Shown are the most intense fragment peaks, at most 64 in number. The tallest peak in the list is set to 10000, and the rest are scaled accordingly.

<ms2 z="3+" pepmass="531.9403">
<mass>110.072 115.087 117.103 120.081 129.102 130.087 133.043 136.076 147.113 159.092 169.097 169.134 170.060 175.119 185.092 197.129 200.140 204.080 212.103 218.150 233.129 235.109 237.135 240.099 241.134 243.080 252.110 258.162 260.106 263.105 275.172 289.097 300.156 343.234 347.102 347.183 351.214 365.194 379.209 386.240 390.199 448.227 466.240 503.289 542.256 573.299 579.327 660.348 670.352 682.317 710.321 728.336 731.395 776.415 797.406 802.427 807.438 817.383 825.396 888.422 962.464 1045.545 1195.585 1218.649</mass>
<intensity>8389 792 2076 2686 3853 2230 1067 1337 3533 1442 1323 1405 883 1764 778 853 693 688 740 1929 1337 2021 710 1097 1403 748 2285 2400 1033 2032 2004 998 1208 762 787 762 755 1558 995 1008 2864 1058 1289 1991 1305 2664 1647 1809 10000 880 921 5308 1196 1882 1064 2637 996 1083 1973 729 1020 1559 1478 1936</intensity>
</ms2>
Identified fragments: 147.113 is y_1; 275.172 is y_2; 573.299 is y_5; 670.352 is y_6; 252.110 is b_2; 365.194 is b_3; 466.240 is b_4; 728.336 is b_6; 825.396 is b_7; 129.102 is y_1-H2O; 130.087 is y_1-NH3; 347.183 is b_3-H2O; 448.227 is b_4-H2O; 710.321 is b_6-H2O; 797.406 is precursor 2+; 169.134 is int PV-CO; 197.129 is int PV; 212.103 is int PN; 235.109 is int FD-CO; 263.105 is int FD; 110.072 is imm(H); 120.081 is imm(F)
Candidate: HNITFDPVPPNSQK
Chance of being right: 0.99
Competing matches: -
Modified residues: none; Formula: C71H108N20O22; Bonds covered: 9 of 13; Protein: Disks large-associated protein 5 isoform X1 (LOC118272608, A0A9R0EMF0); Residues: 187-200; Protein's organism: Spodoptera frugiperda; Neutral mass: 1592.799 Da; Order not fixed by the main ion series: H1-N2, F5-D6, P10-S12

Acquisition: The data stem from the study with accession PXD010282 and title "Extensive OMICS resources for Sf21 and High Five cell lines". Organisms in this study: Spodoptera frugiperda and Trichoplusia ni. Recorded for this sample: strain: Sf21; material: cells; extract: tryptic peptides, high pH reversed-phase prefractionated; method: MaxQuant Andromeda peak list, HCD FTMS. Digestion: trypsin. Fragment peaks have been charge-reduced to 1+ wherever their charge could be determined.